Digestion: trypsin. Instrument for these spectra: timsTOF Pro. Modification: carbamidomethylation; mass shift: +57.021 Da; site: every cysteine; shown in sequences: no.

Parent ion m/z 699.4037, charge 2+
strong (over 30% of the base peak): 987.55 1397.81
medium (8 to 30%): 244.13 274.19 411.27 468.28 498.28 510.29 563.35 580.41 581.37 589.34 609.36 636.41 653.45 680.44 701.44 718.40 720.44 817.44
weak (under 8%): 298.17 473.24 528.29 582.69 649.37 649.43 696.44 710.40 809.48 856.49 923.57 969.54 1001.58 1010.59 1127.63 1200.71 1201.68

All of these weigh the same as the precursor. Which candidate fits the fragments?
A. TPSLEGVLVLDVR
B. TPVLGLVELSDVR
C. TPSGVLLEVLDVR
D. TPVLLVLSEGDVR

Result: B, TPVLGLVELSDVR.

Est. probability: 0.98
Annotated peaks: 1397.81 [prec], 987.55 [y9], 274.19 [y2], 411.27 [b4], 817.44 [y7], 581.37 [b6], 680.44 [b7], 468.28 [b5], 563.35 [b6-H2O], 589.34 [y5], 809.48 [b8], 298.17 [b3], 969.54 [y9-H2O]